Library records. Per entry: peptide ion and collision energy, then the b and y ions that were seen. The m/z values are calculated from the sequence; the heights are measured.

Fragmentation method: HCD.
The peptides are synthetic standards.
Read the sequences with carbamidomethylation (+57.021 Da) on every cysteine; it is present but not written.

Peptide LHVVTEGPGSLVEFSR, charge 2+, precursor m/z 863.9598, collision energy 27
175.119: 3 (y1)
251.150: 100 (b2)
262.151: 3 (y2)
350.219: 97 (b3)
409.219: 7 (y3)
449.287: 32 (b4)
538.262: 8 (y4)
550.335: 9 (b5)
637.330: 6 (y5)
639.820: 1 (y12(2+))
679.377: 16 (b6)
736.399: 15 (b7)
738.888: 1 (y14(2+))
750.414: 4 (y6)
807.418: 21 (y15(2+))
833.452: 1 (b8)
837.446: 4 (y7)
890.473: 2 (b9)
894.468: 1 (y8)
977.505: 2 (b10)
991.521: 32 (y9)
1048.542: 57 (y10)
1090.589: 2 (b11)
1177.585: 25 (y11)
1189.658: 3 (b12)
1278.632: 58 (y12)
1318.700: 2 (b13)
1377.701: 63 (y13)
1465.769: 1 (b14)
1476.769: 50 (y14)
1552.801: 1 (b15)

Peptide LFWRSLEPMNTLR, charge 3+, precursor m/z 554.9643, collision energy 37
175.119: 34 (y1)
261.160: 8 (b2)
288.203: 7 (y2)
366.197: 20 (y6(2+))
389.251: 11 (y3)
447.239: 6 (b3)
466.753: 1 (b7(2+))
487.260: 3 (y8(2+))
503.294: 55 (y4)
603.340: 8 (b4)
608.827: 6 (y10(2+))
634.334: 48 (y5)
690.372: 16 (b5)
701.867: 71 (y11(2+))
731.387: 100 (y6)
775.401: 42 (y12(2+))
803.456: 13 (b6)
860.429: 7 (y7)
932.499: 34 (b7)
973.514: 3 (y8)
1060.546: 11 (y9)

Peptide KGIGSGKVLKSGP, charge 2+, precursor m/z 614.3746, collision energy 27
116.071: 30 (y1)
173.092: 16 (y2)
260.124: 23 (y3)
299.208: 15 (b3)
388.219: 24 (y4)
420.769: 5 (b9(2+))
484.816: 76 (b10(2+))
501.303: 11 (y5)
521.816: 23 (y11(2+))
528.332: 55 (b11(2+))
550.327: 59 (y12(2+))
556.843: 100 (b12(2+))
600.372: 10 (y6)
628.378: 12 (b7)
727.446: 10 (b8)
728.466: 5 (y7)
785.488: 8 (y8)
840.530: 26 (b9)
929.541: 24 (y10)
968.625: 39 (b10)
1042.625: 5 (y11)
1099.647: 13 (y12)

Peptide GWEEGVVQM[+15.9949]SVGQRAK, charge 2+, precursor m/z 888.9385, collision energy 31
147.113: 8 (y1)
218.150: 3 (y2)
244.108: 100 (b2)
373.151: 27 (b3)
374.251: 16 (y3)
446.737: 3 (y8(2+))
502.193: 10 (b4)
502.310: 8 (y4)
559.215: 21 (b5)
559.331: 55 (y5)
560.301: 16 (y10(2+))
609.835: 5 (y11(2+))
638.346: 25 (y12(2+))
658.283: 32 (b6)
658.399: 16 (y6)
702.867: 17 (y13(2+))
745.432: 48 (y7)
757.352: 9 (b7)
767.388: 22 (y14(2+))
885.410: 3 (b8)
892.467: 37 (y8)
1020.526: 60 (y9)
1119.594: 68 (y10)
1218.662: 9 (y11)
1275.684: 30 (y12)
1404.726: 17 (y13)
1533.769: 8 (y14)

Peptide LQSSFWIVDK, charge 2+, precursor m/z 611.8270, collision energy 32
147.113: 9 (y1)
242.150: 48 (b2)
262.140: 24 (y2)
329.182: 6 (b3)
361.208: 37 (y3)
474.292: 27 (y4)
660.372: 23 (y5)
749.362: 2 (b6)
807.440: 11 (y6)
894.472: 17 (y7)
981.504: 100 (y8)
1109.563: 5 (y9)

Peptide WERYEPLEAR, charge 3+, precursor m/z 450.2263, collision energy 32
175.119: 23 (y1)
246.156: 70 (y2)
293.171: 29 (y5(2+))
316.129: 2 (b2)
318.150: 2 (b4(2+))
375.199: 67 (y3)
382.672: 4 (b5(2+))
431.198: 10 (b6(2+))
472.230: 9 (b3)
488.283: 45 (y4)
517.275: 21 (y8(2+))
581.796: 100 (y9(2+))
585.336: 88 (y5)
635.294: 5 (b4)
714.378: 3 (y6)
764.336: 34 (b5)
861.389: 2 (b6)
877.441: 6 (y7)
974.473: 2 (b7)

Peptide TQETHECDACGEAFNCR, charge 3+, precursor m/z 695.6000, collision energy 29
175.119: 8 (y1)
230.114: 26 (b2)
298.634: 4 (y4(2+))
334.153: 5 (y5(2+))
335.150: 10 (y2)
359.156: 2 (b3)
443.672: 1 (b7(2+))
449.193: 34 (y3)
501.185: 29 (b8(2+))
507.200: 9 (y8(2+))
536.704: 10 (b9(2+))
596.261: 64 (y4)
597.263: 15 (b5)
616.719: 2 (b10(2+))
645.230: 4 (b11(2+))
667.298: 96 (y5)
709.751: 7 (b12(2+))
726.305: 9 (b6)
796.341: 29 (y6)
813.298: 7 (y13(2+))
853.362: 100 (y7)
863.822: 2 (y14(2+))
886.336: 6 (b7)
928.343: 13 (y15(2+))
1001.363: 25 (b8)
1013.393: 38 (y8)
1072.400: 48 (b9)
1084.430: 7 (y9)
1199.457: 2 (y10)
1232.431: 8 (b10)
1289.452: 5 (b11)
1359.487: 2 (y11)
1489.532: 2 (b13)

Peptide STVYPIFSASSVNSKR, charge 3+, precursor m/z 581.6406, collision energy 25
175.119: 2 (y1)
189.087: 13 (b2)
288.155: 9 (b3)
451.219: 3 (b4)
468.249: 2 (y9(2+))
504.289: 1 (y4)
541.783: 6 (y10(2+))
598.325: 4 (y11(2+))
603.357: 3 (y5)
646.852: 100 (y12(2+))
728.383: 69 (y13(2+))
777.421: 4 (y7)
777.917: 39 (y14(2+))
828.441: 1 (y15(2+))
848.458: 2 (y8)
935.490: 5 (y9)
1082.559: 5 (y10)

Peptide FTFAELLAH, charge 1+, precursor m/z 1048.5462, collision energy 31
156.077: 100 (y1)
227.114: 90 (y2)
249.123: 21 (b2)
340.198: 68 (y3)
396.192: 19 (b3)
453.282: 41 (y4)
467.229: 34 (b4)
582.325: 16 (y5)
596.271: 68 (b5)
653.362: 12 (y6)
709.356: 69 (b6)
800.430: 7 (y7)
822.440: 18 (b7)
893.477: 12 (b8)
901.478: 3 (y8)

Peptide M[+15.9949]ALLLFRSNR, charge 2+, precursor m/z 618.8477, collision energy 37
175.119: 100 (y1)
219.080: 51 (b2)
289.162: 14 (y2)
332.164: 54 (b3)
340.185: 8 (y5(2+))
376.194: 41 (y3)
396.727: 11 (y6(2+))
445.248: 8 (b4)
453.269: 24 (y7(2+))
509.811: 32 (y8(2+))
532.295: 5 (y4)
545.330: 76 (y9(2+))
558.332: 14 (b5)
679.363: 19 (y5)
792.448: 22 (y6)
905.532: 16 (y7)
1018.616: 5 (y8)
1062.576: 5 (b9)

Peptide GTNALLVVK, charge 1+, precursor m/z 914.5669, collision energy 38
147.113: 27 (y1)
246.181: 29 (y2)
273.119: 46 (b3)
344.156: 100 (b4)
345.250: 21 (y3)
457.241: 55 (b5)
458.334: 16 (y4)
570.325: 21 (b6)

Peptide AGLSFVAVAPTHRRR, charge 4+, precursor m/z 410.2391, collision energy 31
129.066: 3 (b2)
175.119: 20 (y1)
242.150: 4 (b3)
274.832: 6 (y6(3+))
298.511: 4 (y7(3+))
329.182: 4 (b4)
331.534: 1 (y8(3+))
363.218: 2 (y5(2+))
411.744: 40 (y6(2+))
447.262: 55 (y7(2+))
476.250: 7 (b5)
496.797: 59 (y8(2+))
532.315: 100 (y9(2+))
575.319: 4 (b6)
581.849: 26 (y10(2+))
646.356: 3 (b7)
655.384: 5 (y11(2+))
698.900: 8 (y12(2+))

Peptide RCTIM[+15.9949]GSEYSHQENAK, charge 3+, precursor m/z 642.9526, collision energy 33
147.113: 70 (y1)
218.150: 29 (y2)
266.139: 14 (b4(2+))
295.151: 6 (y5(2+))
332.193: 29 (y3)
339.657: 41 (b5(2+))
363.680: 82 (y6(2+))
368.167: 18 (b6(2+))
407.196: 53 (y7(2+))
411.683: 15 (b7(2+))
418.187: 26 (b3)
461.235: 32 (y4)
476.205: 6 (b8(2+))
488.728: 56 (y8(2+))
531.271: 94 (b4)
553.249: 20 (y9(2+))
589.294: 53 (y5)
596.765: 11 (y10(2+))
601.252: 14 (b10(2+))
625.276: 15 (y11(2+))
669.782: 20 (b11(2+))
678.306: 53 (b5)
698.794: 8 (y12(2+))
726.353: 82 (y6)
733.811: 32 (b12(2+))
735.328: 41 (b6)
798.333: 39 (b13(2+))
813.385: 100 (y7)
822.360: 32 (b7)
855.354: 59 (b14(2+))
890.872: 39 (b15(2+))
951.402: 85 (b8)
976.448: 61 (y8)
1105.491: 20 (y9)
1114.466: 15 (b9)
1201.498: 24 (b10)
1249.544: 18 (y11)

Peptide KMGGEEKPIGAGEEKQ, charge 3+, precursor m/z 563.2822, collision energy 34
147.076: 100 (y1)
260.143: 17 (b2)
275.171: 40 (y2)
317.164: 3 (b3)
404.214: 20 (y3)
429.213: 23 (b8(2+))
464.740: 37 (y9(2+))
485.755: 20 (b9(2+))
503.228: 17 (b5)
514.266: 3 (b10(2+))
528.788: 3 (y10(2+))
533.257: 7 (y4)
549.784: 7 (b11(2+))
578.295: 3 (b12(2+))
590.278: 23 (y5)
632.271: 43 (b6)
642.816: 20 (b13(2+))
661.315: 13 (y6)
686.341: 7 (y13(2+))
707.338: 33 (b14(2+))
714.852: 53 (y14(2+))
718.337: 87 (y7)
760.366: 67 (b7)
771.385: 30 (b15(2+))
780.372: 50 (y15(2+))
831.421: 20 (y8)
928.473: 50 (y9)
970.503: 7 (b9)
1027.524: 3 (b10)
1413.668: 3 (b14)